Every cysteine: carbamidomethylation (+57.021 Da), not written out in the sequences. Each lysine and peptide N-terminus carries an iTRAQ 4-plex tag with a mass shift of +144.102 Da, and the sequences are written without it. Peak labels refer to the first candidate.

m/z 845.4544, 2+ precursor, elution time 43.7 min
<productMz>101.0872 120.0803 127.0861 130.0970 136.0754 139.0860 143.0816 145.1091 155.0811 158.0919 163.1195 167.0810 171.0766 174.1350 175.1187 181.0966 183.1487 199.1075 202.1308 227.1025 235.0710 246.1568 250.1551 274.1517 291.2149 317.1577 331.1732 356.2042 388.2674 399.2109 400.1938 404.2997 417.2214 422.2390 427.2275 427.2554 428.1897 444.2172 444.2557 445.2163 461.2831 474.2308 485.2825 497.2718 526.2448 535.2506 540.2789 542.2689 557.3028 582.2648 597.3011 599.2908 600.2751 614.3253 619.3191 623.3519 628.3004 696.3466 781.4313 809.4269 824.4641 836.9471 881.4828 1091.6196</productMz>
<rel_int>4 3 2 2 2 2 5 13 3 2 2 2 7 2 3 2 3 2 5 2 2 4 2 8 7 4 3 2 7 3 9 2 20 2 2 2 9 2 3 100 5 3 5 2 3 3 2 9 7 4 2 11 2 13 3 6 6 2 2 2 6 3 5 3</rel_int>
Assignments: 175.1187 is y1, 444.2557 is y4, 557.3028 is y5, 614.3253 is y6, 824.4641 is y8, 881.4828 is y9, 1091.6196 is y11, 623.3519 is y13 2+, 274.1517 is b1, 331.1732 is b2, 445.2163 is b3, 542.2689 is b4, 599.2908 is b5, 696.3466 is b6, 809.4269 is b7, 158.0919 is y1-NH3, 427.2275 is y4-NH3, 540.2789 is y5-NH3, 597.3011 is y6-NH3, 428.1897 is b3-NH3, 582.2648 is b5-NH3, 246.1568 is a1, 417.2214 is a3, 781.4313 is a7, 836.9471 is p-NH3 2+, 127.0861 is int. PG-CO, 143.0816 is int. GP(ox)-CO, 155.0811 is int. PG, 171.0766 is int. GP(ox), 199.1075 is int. P(ox)P(ox)-CO, 227.1025 is int. P(ox)P(ox), 422.2390 is int. PGPLG, 145.1091 is whole tag
Leading candidate: EGNPGPLGPIGP(ox)P(ox)GVR (75%)
Neutral mass: 1688.894 Da

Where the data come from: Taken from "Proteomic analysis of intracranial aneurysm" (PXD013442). Sample organism: Homo sapiens. Proteolysis was carried out with trypsin. The measurements used LTQ Orbitrap as the mass spectrometer and HCD for fragmentation.